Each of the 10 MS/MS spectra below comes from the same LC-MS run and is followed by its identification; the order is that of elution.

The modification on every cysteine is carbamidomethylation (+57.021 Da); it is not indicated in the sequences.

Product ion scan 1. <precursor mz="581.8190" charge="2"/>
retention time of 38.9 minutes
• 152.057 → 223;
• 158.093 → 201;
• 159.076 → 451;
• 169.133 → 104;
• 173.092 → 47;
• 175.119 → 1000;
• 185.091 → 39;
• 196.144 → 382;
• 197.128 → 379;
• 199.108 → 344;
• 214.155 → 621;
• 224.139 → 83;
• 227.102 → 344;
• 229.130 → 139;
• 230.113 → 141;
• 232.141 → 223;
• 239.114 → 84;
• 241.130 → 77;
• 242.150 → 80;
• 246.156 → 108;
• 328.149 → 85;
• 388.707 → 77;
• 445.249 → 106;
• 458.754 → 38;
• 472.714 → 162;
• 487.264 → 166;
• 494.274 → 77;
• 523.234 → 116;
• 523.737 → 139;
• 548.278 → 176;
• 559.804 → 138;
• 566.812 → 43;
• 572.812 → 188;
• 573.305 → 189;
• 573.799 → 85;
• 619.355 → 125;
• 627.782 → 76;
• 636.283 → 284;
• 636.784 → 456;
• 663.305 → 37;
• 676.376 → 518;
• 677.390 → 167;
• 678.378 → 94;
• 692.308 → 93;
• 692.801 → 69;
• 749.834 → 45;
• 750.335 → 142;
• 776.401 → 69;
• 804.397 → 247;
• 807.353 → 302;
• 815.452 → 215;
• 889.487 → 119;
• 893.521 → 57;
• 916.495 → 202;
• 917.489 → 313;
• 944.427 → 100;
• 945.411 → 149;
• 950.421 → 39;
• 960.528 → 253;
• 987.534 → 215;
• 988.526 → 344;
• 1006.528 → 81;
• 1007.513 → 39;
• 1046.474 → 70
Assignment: SAATRGPYLAR
Confidence: confident, 99%
Assignments: 175.119 [y1] | 246.156 [y2] | 619.355 [y5] | 676.376 [y6] | 159.076 [b2] | 230.113 [b3] | 487.264 [b5] | 804.397 [b8] | 917.489 [b9] | 988.526 [b10] | 158.093 [y1-NH3] | 229.130 [y2-NH3] | 815.452 [y7-NH3] | 916.495 [y8-NH3] | 458.754 [y8-NH3^2] | 987.534 [y9-NH3] | 494.274 [y9-NH3^2] | 776.401 [a8] | 889.487 [a9] | 960.528 [a10] | 572.812 [precursor-H2O^2] | 573.305 [precursor-NH3^2] | 173.092 [int AT]
Probable co-eluting peptide: QIPEPETHGSDASSQR (3+), giving 242.150 [b2] | 548.278 [y5] | 663.305 [y6] | 750.335 [y7] | 807.353 [y8]

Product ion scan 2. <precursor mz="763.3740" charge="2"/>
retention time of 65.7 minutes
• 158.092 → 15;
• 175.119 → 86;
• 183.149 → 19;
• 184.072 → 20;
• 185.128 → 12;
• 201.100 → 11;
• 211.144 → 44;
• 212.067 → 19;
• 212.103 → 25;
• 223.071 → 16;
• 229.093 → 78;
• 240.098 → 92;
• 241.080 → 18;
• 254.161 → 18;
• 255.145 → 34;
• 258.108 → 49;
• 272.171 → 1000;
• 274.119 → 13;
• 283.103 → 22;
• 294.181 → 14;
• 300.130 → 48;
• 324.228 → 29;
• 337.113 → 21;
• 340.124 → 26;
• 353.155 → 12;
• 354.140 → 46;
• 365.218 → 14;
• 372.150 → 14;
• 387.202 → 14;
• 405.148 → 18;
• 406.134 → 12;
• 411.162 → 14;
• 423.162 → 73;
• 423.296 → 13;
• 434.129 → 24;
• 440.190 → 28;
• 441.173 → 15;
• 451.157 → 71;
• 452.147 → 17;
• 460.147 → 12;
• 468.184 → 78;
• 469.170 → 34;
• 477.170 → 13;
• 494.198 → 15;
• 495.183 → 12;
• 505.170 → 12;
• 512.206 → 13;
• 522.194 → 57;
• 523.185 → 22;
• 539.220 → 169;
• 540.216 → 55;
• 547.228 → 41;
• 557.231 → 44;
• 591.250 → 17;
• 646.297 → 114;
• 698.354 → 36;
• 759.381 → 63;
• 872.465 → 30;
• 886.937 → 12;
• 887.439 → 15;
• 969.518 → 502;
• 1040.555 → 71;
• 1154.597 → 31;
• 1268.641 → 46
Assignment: EQNNAPLIVCDPR
Confidence: confident, 99%
Assignments: 175.119 [y1] | 272.171 [y2] | 387.202 [y3] | 547.228 [y4] | 646.297 [y5] | 759.381 [y6] | 872.465 [y7] | 969.518 [y8] | 1040.555 [y9] | 1154.597 [y10] | 1268.641 [y11] | 258.108 [b2] | 372.150 [b3] | 557.231 [b5] | 158.092 [y1-NH3] | 254.161 [y2-H2O] | 255.145 [y2-NH3] | 240.098 [b2-H2O] | 241.080 [b2-NH3] | 354.140 [b3-H2O] | 468.184 [b4-H2O] | 469.170 [b4-NH3] | 539.220 [b5-H2O] | 183.149 [int PL-CO] | 201.100 [int NN-CO] | 211.144 [int PL] | 229.093 [int NN] | 300.130 [int NNA] | 324.228 [int PLI] | 423.296 [int PLIV] | 698.354 [int PLIVCD]

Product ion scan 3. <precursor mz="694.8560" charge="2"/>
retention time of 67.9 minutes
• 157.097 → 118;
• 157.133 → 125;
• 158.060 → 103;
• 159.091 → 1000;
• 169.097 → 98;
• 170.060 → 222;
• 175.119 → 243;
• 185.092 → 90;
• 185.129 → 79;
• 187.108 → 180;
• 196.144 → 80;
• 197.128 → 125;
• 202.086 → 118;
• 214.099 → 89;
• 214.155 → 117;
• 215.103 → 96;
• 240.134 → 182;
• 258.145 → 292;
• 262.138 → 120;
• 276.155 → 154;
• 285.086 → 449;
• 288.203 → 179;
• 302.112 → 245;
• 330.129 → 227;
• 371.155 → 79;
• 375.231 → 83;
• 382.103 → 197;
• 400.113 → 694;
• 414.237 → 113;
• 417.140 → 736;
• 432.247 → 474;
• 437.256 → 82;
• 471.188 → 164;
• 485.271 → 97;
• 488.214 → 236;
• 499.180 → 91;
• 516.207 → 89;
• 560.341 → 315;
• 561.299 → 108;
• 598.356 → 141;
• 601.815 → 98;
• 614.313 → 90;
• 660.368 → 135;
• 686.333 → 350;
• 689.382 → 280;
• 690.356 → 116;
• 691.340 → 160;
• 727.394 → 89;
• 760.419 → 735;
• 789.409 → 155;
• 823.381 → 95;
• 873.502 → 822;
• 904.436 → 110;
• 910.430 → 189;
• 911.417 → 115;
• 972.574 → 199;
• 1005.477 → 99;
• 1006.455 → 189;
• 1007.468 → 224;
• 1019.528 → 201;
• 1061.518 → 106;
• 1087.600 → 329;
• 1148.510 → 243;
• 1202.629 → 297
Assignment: WDDVLAEKGVEK
Confidence: confident, 99%
Assignments: 276.155 [y2] | 432.247 [y4] | 560.341 [y5] | 689.382 [y6] | 760.419 [y7] | 873.502 [y8] | 437.256 [y8^2] | 972.574 [y9] | 1087.600 [y10] | 1202.629 [y11] | 601.815 [y11^2] | 302.112 [b2] | 417.140 [b3] | 516.207 [b4] | 258.145 [y2-H2O] | 414.237 [y4-H2O] | 488.214 [a4] | 157.097 [int GV] | 157.133 [int LA-CO] | 185.129 [int LA] | 187.108 [int DV-CO] | 215.103 [int DV] | 330.129 [int DDV] | 159.091 [imm. W]

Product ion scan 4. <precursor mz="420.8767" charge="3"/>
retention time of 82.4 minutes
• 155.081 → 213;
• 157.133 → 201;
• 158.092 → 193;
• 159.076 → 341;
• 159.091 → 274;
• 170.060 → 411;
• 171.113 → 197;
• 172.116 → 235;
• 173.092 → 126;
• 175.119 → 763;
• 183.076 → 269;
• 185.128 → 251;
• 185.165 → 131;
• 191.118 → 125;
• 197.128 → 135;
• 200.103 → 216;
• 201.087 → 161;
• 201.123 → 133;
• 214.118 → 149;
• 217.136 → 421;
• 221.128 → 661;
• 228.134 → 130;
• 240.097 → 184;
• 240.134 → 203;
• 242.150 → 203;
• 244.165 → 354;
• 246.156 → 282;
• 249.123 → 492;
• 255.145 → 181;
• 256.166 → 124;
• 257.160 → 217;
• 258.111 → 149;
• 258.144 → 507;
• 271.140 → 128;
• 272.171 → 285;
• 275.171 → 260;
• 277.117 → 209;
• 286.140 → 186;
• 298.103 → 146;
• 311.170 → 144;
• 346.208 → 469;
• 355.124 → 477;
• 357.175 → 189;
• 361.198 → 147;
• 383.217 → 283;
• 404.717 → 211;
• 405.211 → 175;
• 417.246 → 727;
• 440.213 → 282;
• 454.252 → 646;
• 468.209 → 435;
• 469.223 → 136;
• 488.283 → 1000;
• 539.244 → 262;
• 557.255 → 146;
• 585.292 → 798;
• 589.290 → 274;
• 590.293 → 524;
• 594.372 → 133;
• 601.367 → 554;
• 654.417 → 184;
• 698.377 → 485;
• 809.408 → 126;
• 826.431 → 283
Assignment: SAFEQLMAHAR
Confidence: confident, 99%
Assignments: 175.119 [y1] | 246.156 [y2] | 383.217 [y3] | 454.252 [y4] | 585.292 [y5] | 698.377 [y6] | 826.431 [y7] | 159.076 [b2] | 158.092 [y1-NH3] | 809.408 [y7-NH3] | 405.211 [y7-NH3^2]
Probable co-eluting peptide: EADGLAVLAAAQK (3+), giving 201.087 [b2] | 275.171 [y2] | 346.208 [y3] | 417.246 [y4] | 488.283 [y5] | 557.255 [b6] | 601.367 [y6]

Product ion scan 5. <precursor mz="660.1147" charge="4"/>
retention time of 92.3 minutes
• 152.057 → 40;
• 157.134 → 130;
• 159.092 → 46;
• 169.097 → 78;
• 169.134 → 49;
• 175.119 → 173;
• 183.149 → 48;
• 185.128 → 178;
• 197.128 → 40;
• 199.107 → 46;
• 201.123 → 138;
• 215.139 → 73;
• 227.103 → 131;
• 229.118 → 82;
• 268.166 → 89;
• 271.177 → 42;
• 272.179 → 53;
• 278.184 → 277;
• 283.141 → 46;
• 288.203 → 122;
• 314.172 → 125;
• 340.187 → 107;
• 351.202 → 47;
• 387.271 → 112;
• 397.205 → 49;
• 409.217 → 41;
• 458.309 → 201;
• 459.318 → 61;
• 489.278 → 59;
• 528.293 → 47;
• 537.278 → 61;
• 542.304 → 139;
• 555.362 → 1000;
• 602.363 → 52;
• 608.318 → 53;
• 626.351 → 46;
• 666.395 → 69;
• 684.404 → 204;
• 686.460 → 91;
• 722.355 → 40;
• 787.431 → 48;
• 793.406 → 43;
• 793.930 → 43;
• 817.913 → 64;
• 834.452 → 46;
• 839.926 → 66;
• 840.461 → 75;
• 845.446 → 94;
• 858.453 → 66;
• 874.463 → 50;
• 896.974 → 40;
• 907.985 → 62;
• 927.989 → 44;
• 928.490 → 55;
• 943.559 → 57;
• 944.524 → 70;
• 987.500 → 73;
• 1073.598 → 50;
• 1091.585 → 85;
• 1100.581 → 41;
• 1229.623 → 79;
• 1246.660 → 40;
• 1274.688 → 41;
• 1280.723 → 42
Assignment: LAELTKDSEIEKPELTGVEPAVLR
Confidence: confident, 99%
Assignments: 175.119 [y1] | 288.203 [y2] | 387.271 [y3] | 458.309 [y4] | 555.362 [y5] | 278.184 [y5^2] | 684.404 [y6] | 1280.723 [y12] | 185.128 [b2] | 314.172 [b3] | 858.453 [b8] | 987.500 [b9] | 1100.581 [b10] | 1229.623 [b11] | 927.989 [b17^2] | 271.177 [y2-NH3] | 666.395 [y6-H2O] | 157.134 [a2] | 169.097 [int PA] | 197.128 [int LT-H2O] | 199.107 [int PE-CO] | 201.123 [int VE-CO] | 215.139 [int LT] | 227.103 [int PE] | 229.118 [int VE] | 268.166 [int PAV] | 340.187 [int PEL] | 397.205 [int VEPA] | 928.490 [b17^2 iso1]

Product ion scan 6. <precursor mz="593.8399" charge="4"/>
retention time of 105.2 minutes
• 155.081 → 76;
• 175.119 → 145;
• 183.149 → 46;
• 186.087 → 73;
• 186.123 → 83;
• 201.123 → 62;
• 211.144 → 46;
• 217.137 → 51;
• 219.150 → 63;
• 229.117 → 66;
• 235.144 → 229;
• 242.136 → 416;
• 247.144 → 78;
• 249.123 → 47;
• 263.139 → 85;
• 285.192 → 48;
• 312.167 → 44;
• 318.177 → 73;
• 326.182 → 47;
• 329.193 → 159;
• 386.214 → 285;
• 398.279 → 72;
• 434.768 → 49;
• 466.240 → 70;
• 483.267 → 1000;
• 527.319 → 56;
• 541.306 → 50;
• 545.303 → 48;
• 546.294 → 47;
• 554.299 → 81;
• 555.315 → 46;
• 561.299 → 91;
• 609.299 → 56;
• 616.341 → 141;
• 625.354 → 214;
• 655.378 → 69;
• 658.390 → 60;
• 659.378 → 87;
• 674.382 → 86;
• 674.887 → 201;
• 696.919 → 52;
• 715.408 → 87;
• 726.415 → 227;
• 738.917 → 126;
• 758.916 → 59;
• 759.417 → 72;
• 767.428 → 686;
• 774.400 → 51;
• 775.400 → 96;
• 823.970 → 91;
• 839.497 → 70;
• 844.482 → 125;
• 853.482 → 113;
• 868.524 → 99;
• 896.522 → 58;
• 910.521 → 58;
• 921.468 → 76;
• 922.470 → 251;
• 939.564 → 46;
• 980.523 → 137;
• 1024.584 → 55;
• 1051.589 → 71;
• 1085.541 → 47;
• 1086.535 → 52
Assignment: VGKLEQALGQVLRPESLAPGPGR
Confidence: confident, 99%
Assignments: 175.119 [y1] | 329.193 [y3] | 386.214 [y4] | 483.267 [y5] | 242.136 [y5^2] | 554.299 [y6] | 980.523 [y10] | 625.354 [y12^2] | 674.887 [y13^2] | 738.917 [y14^2] | 767.428 [y15^2] | 823.970 [y16^2] | 285.192 [b3] | 398.279 [b4] | 527.319 [b5] | 655.378 [b6] | 726.415 [b7] | 839.497 [b8] | 896.522 [b9] | 1024.584 [b10] | 696.919 [b13^2] | 853.482 [b16^2] | 312.167 [y3-NH3] | 466.240 [y5-NH3] | 758.916 [y15-NH3^2] | 844.482 [b16-H2O^2] | 868.524 [a9] | 155.081 [int PG] | 186.087 [int GQ] | 186.123 [int GK] | 201.123 [int SL] | 759.417 [y15-NH3^2 iso1]

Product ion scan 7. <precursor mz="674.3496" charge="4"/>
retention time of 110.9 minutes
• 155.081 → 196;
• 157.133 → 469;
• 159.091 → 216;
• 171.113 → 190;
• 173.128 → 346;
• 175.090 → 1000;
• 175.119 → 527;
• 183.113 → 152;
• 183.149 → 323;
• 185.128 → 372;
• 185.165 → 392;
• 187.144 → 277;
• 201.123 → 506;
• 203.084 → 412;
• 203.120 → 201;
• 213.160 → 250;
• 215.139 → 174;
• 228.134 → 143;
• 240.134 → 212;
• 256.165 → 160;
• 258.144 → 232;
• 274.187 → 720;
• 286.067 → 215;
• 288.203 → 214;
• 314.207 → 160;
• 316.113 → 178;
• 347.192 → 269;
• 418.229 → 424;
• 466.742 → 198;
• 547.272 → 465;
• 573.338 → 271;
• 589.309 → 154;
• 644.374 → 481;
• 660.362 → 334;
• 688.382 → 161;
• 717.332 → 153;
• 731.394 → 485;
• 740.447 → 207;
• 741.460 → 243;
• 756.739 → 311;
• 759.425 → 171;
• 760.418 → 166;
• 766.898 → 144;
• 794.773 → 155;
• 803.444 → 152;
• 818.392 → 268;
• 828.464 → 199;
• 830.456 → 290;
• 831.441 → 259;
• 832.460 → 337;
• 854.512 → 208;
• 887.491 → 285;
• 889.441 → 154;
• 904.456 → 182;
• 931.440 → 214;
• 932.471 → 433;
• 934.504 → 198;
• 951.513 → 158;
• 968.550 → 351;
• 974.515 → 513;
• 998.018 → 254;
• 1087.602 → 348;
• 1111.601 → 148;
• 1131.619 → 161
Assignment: AMEDAFKSTAALNEKLSGVALEAAEK
Confidence: fairly confident, 90%
Assignments: 347.192 [y3] | 418.229 [y4] | 547.272 [y5] | 660.362 [y6] | 731.394 [y7] | 830.456 [y8] | 887.491 [y9] | 974.515 [y10] | 1087.602 [y11] | 951.513 [y19^2] | 831.441 [y24^3] | 203.084 [b2] | 904.456 [b17^2] | 258.144 [y2-H2O] | 175.090 [a2] | 228.134 [int GVA] | 316.113 [int EDA]
Probable co-eluting peptide: ALAAEGSAAFYGGPIAADIVR (3+), giving 175.119 [y1] | 185.128 [b2] | 256.165 [b3] | 274.187 [y2] | 573.338 [y5] | 644.374 [y6] | 854.512 [y8] | 889.441 [b10] | 968.550 [y10] | 1131.619 [y11]

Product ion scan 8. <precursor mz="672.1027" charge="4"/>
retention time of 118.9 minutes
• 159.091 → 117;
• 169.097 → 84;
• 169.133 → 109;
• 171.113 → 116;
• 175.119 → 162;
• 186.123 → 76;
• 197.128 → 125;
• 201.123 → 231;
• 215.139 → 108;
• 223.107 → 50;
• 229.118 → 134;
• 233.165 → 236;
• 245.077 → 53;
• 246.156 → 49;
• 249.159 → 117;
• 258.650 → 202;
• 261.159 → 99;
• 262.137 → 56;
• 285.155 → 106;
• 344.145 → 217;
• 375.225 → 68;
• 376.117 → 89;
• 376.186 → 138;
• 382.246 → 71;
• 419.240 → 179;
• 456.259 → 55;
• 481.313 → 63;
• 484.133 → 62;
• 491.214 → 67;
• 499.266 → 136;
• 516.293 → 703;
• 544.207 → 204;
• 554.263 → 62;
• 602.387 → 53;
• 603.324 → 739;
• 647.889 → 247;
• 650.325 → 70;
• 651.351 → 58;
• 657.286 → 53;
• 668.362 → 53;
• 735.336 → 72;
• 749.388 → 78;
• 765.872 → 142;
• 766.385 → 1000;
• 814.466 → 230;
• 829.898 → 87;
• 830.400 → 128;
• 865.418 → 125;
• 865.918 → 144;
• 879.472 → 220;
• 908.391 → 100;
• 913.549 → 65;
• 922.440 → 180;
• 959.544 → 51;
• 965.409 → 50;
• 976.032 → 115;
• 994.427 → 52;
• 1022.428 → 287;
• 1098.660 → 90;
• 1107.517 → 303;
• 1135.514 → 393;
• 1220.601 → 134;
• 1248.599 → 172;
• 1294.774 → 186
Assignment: IFDIDMPAMEDIPVGKVPDKVLDK
Confidence: fairly confident, 90%
Assignments: 262.137 [y2] | 375.225 [y3] | 602.387 [y5] | 814.466 [y7] | 1098.660 [y10] | 1294.774 [y12] | 647.889 [y12^2] | 976.032 [y18^2] | 261.159 [b2] | 376.186 [b3] | 735.336 [b6] | 233.165 [a2]

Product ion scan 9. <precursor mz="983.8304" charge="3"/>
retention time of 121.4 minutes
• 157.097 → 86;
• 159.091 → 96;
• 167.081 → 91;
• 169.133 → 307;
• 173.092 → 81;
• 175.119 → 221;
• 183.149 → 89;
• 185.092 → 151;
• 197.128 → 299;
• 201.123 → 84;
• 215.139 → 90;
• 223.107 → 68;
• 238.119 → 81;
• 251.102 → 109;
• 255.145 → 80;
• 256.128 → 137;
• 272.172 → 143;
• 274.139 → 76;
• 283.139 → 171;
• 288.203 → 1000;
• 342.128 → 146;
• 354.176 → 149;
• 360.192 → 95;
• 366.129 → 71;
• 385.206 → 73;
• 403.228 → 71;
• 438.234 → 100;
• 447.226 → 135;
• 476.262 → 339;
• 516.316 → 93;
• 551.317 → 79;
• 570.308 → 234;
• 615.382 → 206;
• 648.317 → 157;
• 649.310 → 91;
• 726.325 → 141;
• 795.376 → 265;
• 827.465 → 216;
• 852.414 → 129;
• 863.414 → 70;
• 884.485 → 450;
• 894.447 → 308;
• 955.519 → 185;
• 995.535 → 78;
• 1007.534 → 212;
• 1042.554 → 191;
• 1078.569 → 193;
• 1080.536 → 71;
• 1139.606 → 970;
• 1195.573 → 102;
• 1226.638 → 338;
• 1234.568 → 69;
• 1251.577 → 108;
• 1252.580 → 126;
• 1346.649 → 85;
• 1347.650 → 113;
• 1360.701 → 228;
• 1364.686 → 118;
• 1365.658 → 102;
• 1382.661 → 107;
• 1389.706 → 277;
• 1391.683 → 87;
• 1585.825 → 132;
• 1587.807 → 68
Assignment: TATLSLNGQSYDLPVYSPSAGPDVIDIR
Confidence: confident, 99%
Assignments: 175.119 [y1] | 288.203 [y2] | 403.228 [y3] | 516.316 [y4] | 615.382 [y5] | 827.465 [y7] | 884.485 [y8] | 955.519 [y9] | 1042.554 [y10] | 1139.606 [y11] | 570.308 [y11^2] | 1226.638 [y12] | 1389.706 [y13] | 1585.825 [y15] | 173.092 [b2] | 274.139 [b3] | 1251.577 [b12] | 1364.686 [b13] | 256.128 [b3-H2O] | 1234.568 [b12-NH3] | 1346.649 [b13-H2O] | 1347.650 [b13-NH3] | 157.097 [int SP-CO] | 167.081 [int SP-H2O] | 169.133 [int PV-CO] | 185.092 [int SP] | 197.128 [int PV] | 201.123 [int LS] | 215.139 [int TL] | 223.107 [int SY-CO] | 251.102 [int SY] | 360.192 [int PVY] | 366.129 [int SYD] | 447.226 [int PVYS] | 1252.580 [b12 iso1]
Probable co-eluting peptide: LEGEAVTYPSLSPEDPGQAIVFGDGFPR (3+), giving 272.172 [y2] | 476.262 [y4] | 795.376 [y7] | 863.414 [b8] | 894.447 [y8] | 1007.534 [y9] | 1078.569 [y10] | 1360.701 [y13]

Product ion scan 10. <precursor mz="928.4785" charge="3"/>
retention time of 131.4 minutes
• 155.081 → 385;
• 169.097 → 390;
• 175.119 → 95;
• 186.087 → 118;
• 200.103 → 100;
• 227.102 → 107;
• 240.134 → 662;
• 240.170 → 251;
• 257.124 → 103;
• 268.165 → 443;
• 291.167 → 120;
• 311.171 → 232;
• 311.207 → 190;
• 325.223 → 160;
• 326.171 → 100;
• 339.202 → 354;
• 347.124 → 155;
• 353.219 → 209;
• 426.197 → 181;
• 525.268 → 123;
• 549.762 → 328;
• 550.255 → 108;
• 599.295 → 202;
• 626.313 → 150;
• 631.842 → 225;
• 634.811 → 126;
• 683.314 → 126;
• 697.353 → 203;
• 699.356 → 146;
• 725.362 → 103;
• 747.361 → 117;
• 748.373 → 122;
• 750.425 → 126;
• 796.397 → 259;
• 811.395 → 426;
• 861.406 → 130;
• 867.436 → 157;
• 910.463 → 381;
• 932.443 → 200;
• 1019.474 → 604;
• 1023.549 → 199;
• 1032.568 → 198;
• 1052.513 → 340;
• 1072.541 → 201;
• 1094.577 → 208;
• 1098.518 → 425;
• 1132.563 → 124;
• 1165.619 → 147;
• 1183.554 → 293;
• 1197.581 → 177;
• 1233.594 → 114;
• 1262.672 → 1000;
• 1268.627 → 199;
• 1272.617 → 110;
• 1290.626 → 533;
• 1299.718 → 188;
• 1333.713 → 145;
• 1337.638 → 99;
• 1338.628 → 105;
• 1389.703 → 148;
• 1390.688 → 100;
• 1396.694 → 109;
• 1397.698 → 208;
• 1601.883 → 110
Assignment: APAAADWIAGQMPGLAPAAIVNATSFSGK
Confidence: confident, 99%
Assignments: 291.167 [y3] | 525.268 [y5] | 626.313 [y6] | 697.353 [y7] | 811.395 [y8] | 910.463 [y9] | 1023.549 [y10] | 1094.577 [y11] | 1165.619 [y12] | 1262.672 [y13] | 631.842 [y13^2] | 1333.713 [y14] | 169.097 [b2] | 240.134 [b3] | 311.171 [b4] | 683.314 [b7] | 796.397 [b8] | 867.436 [b9] | 1052.513 [b11] | 1183.554 [b12] | 1337.638 [b14] | 155.081 [int PG] | 186.087 [int GQ] | 257.124 [int AGQ] | 268.165 [int PGL] | 339.202 [int PGLA] | 353.219 [int LAPA] | 426.197 [int PAAAD]
Probable co-eluting peptide: AASRPVNDSAEVAQVGTISANGESEIGR (3+), giving 175.119 [y1] | 747.361 [y7] | 861.406 [y8] | 932.443 [y9] | 1019.474 [y10] | 1098.518 [b11] | 1132.563 [y11] | 1197.581 [b12] | 1268.627 [b13] | 1290.626 [y13] | 1389.703 [y14]

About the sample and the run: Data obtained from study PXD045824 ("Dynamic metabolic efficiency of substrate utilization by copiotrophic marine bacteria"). Organisms in this study: Alteromonas macleodii and Ruegeria pomeroyi DSS-3. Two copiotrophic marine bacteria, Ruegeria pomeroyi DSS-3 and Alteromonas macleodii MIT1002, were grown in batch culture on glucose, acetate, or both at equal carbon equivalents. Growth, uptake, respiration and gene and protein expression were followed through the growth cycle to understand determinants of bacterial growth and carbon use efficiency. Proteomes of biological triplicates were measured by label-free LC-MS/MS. Protein extracts, tryptic digest; trap and C18 Reprosil-Gold nanoLC column, 190 min formic acid/acetonitrile gradient; Orbitrap Fusion, orbitrap MS1 at 240000 resolution, data-dependent ion-trap MS/MS, label-free. The sample: strain: DSS-3; material: cells; medium: glucose + acetate. The peptides come from proteins digested with trypsin. The peptides were measured on Orbitrap Fusion.